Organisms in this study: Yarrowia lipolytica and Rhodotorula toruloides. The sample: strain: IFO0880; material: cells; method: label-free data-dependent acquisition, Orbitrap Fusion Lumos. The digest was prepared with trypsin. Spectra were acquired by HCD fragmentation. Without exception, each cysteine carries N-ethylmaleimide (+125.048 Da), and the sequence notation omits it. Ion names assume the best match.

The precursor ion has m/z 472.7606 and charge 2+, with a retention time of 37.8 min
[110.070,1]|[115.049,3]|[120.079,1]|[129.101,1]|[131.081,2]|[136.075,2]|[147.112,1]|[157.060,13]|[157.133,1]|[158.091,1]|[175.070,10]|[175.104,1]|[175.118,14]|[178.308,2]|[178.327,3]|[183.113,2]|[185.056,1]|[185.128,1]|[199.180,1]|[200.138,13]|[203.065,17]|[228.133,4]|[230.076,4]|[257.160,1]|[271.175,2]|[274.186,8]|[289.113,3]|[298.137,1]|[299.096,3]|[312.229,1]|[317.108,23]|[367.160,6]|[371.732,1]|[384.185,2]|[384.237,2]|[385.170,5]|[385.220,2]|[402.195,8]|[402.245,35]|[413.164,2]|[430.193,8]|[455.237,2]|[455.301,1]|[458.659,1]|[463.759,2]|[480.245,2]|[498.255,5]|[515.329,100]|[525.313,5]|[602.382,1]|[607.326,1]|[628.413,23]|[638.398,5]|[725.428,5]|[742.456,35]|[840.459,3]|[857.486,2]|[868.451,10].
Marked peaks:
m/z 175.12: y1
m/z 274.19: y2
m/z 402.25: y3
m/z 515.33: y4
m/z 628.41: y5
m/z 742.46: y6
m/z 371.73: y6^2
m/z 857.49: y7
m/z 203.07: b2
m/z 317.11: b3
m/z 430.19: b4
m/z 158.09: y1-NH3
m/z 257.16: y2-NH3
m/z 384.24: y3-H2O
m/z 385.22: y3-NH3
m/z 725.43: y6-NH3
m/z 840.46: y7-NH3
m/z 185.06: b2-H2O
m/z 299.10: b3-H2O
m/z 413.16: b4-NH3
m/z 175.07: a2
m/z 289.11: a3
m/z 402.20: a4
m/z 463.76: prec-H2O^2
m/z 200.14: int. NI-CO
m/z 228.13: int. NI
m/z 230.08: int. DN
Best match: SDNIIQVR, probability 99%
Calculated mass: 943.5087 Da; Error: -2.2 ppm; Intensity explained: 79%; Bond coverage: 7 of 7; Residues the ladder does not order: none